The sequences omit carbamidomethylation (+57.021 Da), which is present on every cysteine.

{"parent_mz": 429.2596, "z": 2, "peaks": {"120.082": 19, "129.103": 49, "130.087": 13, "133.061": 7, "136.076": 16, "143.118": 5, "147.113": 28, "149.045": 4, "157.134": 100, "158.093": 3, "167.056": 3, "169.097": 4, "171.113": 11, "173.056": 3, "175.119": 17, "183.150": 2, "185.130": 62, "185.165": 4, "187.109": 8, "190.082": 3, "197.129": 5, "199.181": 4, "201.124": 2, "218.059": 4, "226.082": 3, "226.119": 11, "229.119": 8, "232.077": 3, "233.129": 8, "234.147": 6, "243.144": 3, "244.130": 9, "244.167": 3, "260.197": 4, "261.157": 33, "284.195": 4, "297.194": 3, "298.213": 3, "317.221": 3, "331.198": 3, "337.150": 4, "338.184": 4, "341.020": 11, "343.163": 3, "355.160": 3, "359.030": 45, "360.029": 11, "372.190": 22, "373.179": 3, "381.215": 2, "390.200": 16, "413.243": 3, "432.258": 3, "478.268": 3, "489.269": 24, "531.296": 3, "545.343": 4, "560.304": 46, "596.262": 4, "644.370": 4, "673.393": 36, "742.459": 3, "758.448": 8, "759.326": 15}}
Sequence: ALLAVENK
Est. probability: 99%
Modifications: none
Chemical formula: C38H68N10O12
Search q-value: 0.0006
Ion assignments: 147.113 [y1], 261.157 [y2], 390.200 [y3], 489.269 [y4], 560.304 [y5], 673.393 [y6], 185.130 [b2], 298.213 [b3], 129.103 [y1-18], 130.087 [y1-17], 243.144 [y2-18], 244.130 [y2-17], 372.190 [y3-18], 373.179 [y3-17], 157.134 [a2], 143.118 [int(AV-28)], 171.113 [int(AV)], 201.124 [int(VE-28)], 229.119 [int(VE)], 343.163 [int(VEN)], 413.243 [int(LAVE)]

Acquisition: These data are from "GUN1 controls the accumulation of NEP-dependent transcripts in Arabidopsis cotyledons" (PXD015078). Sample source (organism): Arabidopsis thaliana. Proteins were proteolysed with trypsin. Mass spectrometer used: Q Exactive.